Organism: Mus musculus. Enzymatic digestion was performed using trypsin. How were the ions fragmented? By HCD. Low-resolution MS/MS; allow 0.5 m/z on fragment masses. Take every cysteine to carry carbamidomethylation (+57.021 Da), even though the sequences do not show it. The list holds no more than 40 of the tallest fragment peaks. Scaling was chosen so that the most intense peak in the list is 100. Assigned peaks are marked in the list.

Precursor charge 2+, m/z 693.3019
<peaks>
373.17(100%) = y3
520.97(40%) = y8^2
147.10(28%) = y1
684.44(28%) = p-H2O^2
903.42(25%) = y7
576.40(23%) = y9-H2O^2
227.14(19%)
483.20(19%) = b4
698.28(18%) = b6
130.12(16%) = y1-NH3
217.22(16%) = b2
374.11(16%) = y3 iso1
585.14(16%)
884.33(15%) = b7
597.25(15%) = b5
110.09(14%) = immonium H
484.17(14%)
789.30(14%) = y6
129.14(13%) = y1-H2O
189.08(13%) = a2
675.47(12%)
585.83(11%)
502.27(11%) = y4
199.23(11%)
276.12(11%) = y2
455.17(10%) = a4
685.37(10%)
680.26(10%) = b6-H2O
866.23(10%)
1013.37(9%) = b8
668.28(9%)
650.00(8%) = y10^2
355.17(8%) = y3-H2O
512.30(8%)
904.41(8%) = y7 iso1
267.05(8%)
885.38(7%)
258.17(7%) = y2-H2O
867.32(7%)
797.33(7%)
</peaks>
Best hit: SEEHNTWEPEK
Match probability: 99%
Modified residues: none; Precursor mass error: -0.2 ppm; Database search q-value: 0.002; Protein match: Chromobox protein homolog 5 (Cbx5, Q61686); Position in protein: 45-55; Protein's organism: Mus musculus; Order taken from the database: none